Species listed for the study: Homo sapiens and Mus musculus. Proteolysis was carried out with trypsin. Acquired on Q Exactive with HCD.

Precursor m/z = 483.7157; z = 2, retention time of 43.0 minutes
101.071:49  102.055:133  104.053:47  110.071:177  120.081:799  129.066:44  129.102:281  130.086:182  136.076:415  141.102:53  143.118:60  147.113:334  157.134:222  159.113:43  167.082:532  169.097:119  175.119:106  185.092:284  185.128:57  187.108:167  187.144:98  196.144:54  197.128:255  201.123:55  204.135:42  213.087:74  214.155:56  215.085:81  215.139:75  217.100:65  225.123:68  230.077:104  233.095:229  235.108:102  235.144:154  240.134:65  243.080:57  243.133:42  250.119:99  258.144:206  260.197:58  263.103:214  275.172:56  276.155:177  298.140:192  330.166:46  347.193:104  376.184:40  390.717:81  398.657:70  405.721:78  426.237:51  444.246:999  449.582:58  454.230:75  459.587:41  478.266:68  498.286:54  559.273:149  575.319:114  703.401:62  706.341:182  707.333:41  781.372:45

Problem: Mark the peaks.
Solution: y4 at 444.246, immonium F at 120.081, y1 at 147.113, DP-CO internal at 185.092, y1-H2O at 129.102, a2 at 233.095, FD internal at 263.103, y2-H2O at 258.144, PAE internal at 298.140, y1-NH3 at 130.086, y6 at 706.341, y2 at 276.155, y5 at 559.273, a1 at 102.055, PA internal at 169.097, y3 at 347.193, FD-CO internal at 235.108, DP internal at 213.087, b2-H2O at 243.080, PA-CO internal at 141.102, y4-H2O at 426.237, immonium M at 104.053, y3-NH3 at 330.166

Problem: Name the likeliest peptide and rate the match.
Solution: EMFDPAEK
Conf.: 99%